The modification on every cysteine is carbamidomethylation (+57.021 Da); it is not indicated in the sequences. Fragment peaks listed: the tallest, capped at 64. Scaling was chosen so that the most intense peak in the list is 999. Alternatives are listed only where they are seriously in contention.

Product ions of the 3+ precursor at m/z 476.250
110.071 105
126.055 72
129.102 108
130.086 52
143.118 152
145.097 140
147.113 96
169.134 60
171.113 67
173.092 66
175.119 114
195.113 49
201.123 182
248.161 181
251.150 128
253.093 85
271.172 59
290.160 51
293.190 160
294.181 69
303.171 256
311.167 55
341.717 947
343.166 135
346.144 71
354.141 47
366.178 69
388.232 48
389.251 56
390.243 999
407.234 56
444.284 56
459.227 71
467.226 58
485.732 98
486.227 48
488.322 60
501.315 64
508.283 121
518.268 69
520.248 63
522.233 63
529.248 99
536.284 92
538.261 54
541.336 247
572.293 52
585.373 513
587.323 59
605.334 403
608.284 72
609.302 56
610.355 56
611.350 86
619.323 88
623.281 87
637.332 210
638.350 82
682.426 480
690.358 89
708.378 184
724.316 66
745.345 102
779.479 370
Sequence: AVLHDTANPTM(ox)LK - 99%
Modifications: oxidation on M11 | Chemical formula: C61H103N17O20S | Calculated mass: 1425.7286 Da | Explained intensity: 30% | Cleavages seen: 7 of 12 | Source protein: Conserved protein (dapE2, L7N684) | Species: Mycobacterium tuberculosis
Marked peaks:
- 110.071: immonium H
- 129.102: y1-H2O
- 130.086: y1-NH3
- 143.118: a2
- 147.113: y1
- 171.113: b2
- 271.172: y5-CH4SO(2+)
- 303.171: y5(2+)
- 346.144: internal PTM(ox)
- 354.141: internal HDT
- 366.178: internal LHD
- 407.234: y3
- 444.284: y4-CH4SO
- 459.227: internal PTM(ox)L
- 467.226: internal LHDT
- 508.283: y4
- 518.268: b5-H2O
- 536.284: b5
- 541.336: y5-CH4SO
- 587.323: y5-H2O
- 605.334: y5
- 619.323: b6-H2O
- 637.332: b6
- 690.358: b7-H2O
Further peaks fit a co-eluting peptide: TAPPPVLTR, 2+, precursor 476.29. Ions: b2 173.092, y1 175.119, y3 389.251, y4 488.322, y5 585.373, y6 682.426, y7 779.479

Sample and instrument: In terms of species, the sample is from Mycobacterium tuberculosis H37Rv. The digestion used trypsin. Spectra were acquired on Orbitrap Eclipse.